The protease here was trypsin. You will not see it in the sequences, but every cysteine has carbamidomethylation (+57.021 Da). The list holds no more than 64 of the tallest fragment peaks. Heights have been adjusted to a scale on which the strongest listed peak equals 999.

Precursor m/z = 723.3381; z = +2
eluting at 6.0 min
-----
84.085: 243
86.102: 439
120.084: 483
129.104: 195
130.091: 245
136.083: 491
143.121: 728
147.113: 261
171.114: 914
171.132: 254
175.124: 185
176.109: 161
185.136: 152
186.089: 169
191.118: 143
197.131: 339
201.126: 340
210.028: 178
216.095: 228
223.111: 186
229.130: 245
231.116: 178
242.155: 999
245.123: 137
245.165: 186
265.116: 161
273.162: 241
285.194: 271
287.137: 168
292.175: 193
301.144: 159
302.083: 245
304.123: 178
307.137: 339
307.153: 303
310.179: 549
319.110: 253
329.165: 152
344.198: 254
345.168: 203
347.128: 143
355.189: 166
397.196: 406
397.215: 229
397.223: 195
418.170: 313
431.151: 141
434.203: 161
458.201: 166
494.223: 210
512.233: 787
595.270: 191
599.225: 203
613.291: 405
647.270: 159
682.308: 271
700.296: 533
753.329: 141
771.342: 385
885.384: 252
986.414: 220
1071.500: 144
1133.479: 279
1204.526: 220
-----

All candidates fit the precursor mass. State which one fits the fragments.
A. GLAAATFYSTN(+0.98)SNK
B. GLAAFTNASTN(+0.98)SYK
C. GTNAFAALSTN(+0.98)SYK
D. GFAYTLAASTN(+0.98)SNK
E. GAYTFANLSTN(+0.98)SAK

Result: B, GLAAFTNASTN(+0.98)SYK.

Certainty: very strong
Peak labels: 147.113 y1+, 310.179 y2+, 397.215 y3+, 512.233 y4+, 613.291 y5+, 700.296 y6+, 771.342 y7+, 885.384 y8+, 986.414 y9+, 1133.479 y10+, 1204.526 y11+, 171.114 b2+, 242.155 b3+, 129.104 y1-H2O+, 130.091 y1-NH3+, 494.223 y4-H2O+, 595.270 y5-H2O+, 682.308 y6-H2O+, 753.329 y7-H2O+, 434.203 y8-H2O++, 143.121 a2+, 186.089 int NA, 216.095 int TN, 287.137 int TNA